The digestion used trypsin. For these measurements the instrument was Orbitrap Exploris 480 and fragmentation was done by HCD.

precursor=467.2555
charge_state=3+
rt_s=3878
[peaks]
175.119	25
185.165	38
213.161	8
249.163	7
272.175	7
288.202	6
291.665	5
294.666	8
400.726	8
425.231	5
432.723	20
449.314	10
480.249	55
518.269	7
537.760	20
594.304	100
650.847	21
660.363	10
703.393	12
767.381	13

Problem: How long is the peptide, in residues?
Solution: The peptide has 11 residues.

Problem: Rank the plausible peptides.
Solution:
1) VILDLEEERQR	0.99

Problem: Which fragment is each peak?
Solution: 594.304 y9++; 480.249 y7++; 185.165 a2; 175.119 y1; 650.847 y10++; 537.760 y8++; 213.161 b2; 294.666 y4++

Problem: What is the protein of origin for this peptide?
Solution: CTTNBP2 N-terminal-like protein (Cttnbp2nl, Q99LJ0), residues 111 to 121.

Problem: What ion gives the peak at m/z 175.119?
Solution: Identity of m/z 175.119: y1 - the last residue (R), charge 1+.

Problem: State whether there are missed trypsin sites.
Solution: missed=1; after R9.

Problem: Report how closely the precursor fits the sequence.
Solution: The m/z calculates to 467.2562, so the error is -1.4 ppm.